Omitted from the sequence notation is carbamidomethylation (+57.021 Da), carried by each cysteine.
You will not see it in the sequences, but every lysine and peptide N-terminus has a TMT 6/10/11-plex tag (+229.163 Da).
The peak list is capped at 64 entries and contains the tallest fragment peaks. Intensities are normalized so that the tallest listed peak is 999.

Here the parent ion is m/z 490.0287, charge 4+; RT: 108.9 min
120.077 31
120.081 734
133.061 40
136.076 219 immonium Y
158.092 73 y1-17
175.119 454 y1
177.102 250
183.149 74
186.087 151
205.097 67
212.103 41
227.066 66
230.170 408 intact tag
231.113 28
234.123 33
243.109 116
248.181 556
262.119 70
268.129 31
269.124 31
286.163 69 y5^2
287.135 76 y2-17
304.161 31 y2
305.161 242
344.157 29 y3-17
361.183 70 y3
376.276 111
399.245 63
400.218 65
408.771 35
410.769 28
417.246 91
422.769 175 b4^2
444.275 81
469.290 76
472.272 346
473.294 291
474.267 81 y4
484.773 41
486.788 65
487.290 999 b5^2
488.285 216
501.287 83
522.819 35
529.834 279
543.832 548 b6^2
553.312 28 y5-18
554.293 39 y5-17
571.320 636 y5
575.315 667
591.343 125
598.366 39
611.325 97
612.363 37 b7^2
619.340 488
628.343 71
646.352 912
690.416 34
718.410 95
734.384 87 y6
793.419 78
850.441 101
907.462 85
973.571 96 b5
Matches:
1) GKAEELHYPLGER | 99%
Modified residues: only the fixed ones | Share of listed intensity explained: 36% | Cleavages seen: 9 of 12 | Organism: Homo sapiens | Observed mass: 1956.086 Da

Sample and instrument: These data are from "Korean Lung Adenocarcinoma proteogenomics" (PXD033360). The sample was sourced from Homo sapiens. Sample conditions: material: lung tissue; clinical group: never-smoker lung adenocarcinoma without EGFR or ALK alteration; extract: tryptic peptides, high-pH reversed-phase fraction, global proteome; fraction: 9. Proteins were subjected to digestion with trypsin. The mass spectrometer used was Q Exactive, with HCD as the fragmentation method.